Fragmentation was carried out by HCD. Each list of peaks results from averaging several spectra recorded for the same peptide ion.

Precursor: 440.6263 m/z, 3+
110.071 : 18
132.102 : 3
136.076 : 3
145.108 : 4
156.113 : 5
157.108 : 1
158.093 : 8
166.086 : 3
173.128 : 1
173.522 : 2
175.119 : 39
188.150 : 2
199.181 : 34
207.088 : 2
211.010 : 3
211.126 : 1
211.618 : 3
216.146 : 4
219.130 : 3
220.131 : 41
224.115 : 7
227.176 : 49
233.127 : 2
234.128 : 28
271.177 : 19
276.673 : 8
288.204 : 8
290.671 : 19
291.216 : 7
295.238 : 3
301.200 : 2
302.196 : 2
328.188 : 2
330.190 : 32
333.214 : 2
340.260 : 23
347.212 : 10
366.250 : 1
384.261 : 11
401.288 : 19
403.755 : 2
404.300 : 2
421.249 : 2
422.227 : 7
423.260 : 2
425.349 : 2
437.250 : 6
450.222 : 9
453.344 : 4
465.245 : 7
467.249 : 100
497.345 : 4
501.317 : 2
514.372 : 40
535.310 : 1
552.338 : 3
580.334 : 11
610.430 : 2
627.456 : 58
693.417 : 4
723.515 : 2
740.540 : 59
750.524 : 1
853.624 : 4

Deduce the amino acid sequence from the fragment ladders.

Since the precursor at m/z 440.6263 has charge 3+, its neutral mass is 1318.857 Da.

y series, read from the C-terminus, starting from water plus a proton (19.018):
y1 175.119: +156.101 = R
y2 288.204: +113.085 = L/I
y3 401.288: +113.084 = L/I
y4 514.372: +113.084 = L/I
y5 627.456: +113.084 = L/I
y6 740.540: +113.084 = L/I
y7 853.624: +113.084 = L/I
What is left from the last y ion to MH+: 466.24 = an open gap

Series: b; read from: N-terminus; start: a proton (1.007):
b1 216.146: +215.139 = A with the terminal +144.10
b2 330.190: +114.044 = N
b3 467.249: +137.059 = H
b4 580.334: +113.085 = L/I
b5 693.417: +113.083 = L/I

The peptide (+144.10)-ANHILLLLLR is the match, with a theoretical mass of 1318.857 Da. The steps do not tell L from I, so the letters chosen there are not shown by the ladders.

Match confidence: very strong, 99%
Peak identities: 110.071 -> imm H, 145.108 -> tag ion, 157.108 -> y1-H2O, 158.093 -> y1-NH3, 175.119 -> y1, 188.150 -> a1, 199.181 -> internal IL-CO, 216.146 -> b1, 227.176 -> internal IL, 234.128 -> b3 2+, 271.177 -> y2-NH3, 288.204 -> y2, 290.671 -> b4 2+, 302.196 -> a2, 330.190 -> b2, 340.260 -> internal ILL, 347.212 -> b5 2+, 384.261 -> y3-NH3, 401.288 -> y3, 403.755 -> b6 2+, 450.222 -> b3-NH3, 453.344 -> internal ILLL, 467.249 -> b3, 497.345 -> y4-NH3, 514.372 -> y4, 552.338 -> a4, 580.334 -> b4, 610.430 -> y5-NH3, 627.456 -> y5, 693.417 -> b5, 723.515 -> y6-NH3, 740.540 -> y6, 853.624 -> y7